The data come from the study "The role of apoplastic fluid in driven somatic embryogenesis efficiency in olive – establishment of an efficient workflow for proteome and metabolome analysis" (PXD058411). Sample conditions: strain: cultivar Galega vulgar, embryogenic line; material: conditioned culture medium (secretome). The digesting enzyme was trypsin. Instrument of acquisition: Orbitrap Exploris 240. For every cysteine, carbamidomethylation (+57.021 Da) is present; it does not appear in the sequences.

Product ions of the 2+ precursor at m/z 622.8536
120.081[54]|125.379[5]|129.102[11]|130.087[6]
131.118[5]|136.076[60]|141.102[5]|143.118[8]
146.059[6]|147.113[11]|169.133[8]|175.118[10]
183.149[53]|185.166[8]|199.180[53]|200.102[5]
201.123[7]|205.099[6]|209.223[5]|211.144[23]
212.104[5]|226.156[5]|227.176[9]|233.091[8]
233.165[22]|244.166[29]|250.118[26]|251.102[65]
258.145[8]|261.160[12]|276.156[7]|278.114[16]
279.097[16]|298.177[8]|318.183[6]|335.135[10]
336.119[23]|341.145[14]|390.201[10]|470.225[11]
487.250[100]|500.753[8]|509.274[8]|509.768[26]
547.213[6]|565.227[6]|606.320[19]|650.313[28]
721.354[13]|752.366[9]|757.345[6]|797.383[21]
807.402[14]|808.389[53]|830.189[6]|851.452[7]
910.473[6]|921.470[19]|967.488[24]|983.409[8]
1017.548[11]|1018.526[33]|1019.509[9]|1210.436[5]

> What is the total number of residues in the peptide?
Length: 12 residues.

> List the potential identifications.
IIPLSN[Deamidated]ASGFPK
How sure: confident, 99%

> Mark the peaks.
120.081 [imm. F] | 129.102 [y1-H2O] | 130.087 [y1-NH3] | 147.113 [y1] | 199.180 [a2] | 226.156 [y2-H2O] | 227.176 [b2] | 244.166 [y2] | 298.177 [internal-PLS] | 500.753 [y10-H2O²⁺] | 509.768 [y10²⁺] | 606.320 [y6] | 721.354 [y7] | 808.389 [y8] | 921.470 [y9] | 1018.526 [y10]

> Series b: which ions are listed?
b2.

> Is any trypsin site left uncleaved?
No site was missed.

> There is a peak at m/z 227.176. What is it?
mz=227.176; ion=b2; description=the first 2 residues (II), charge 1+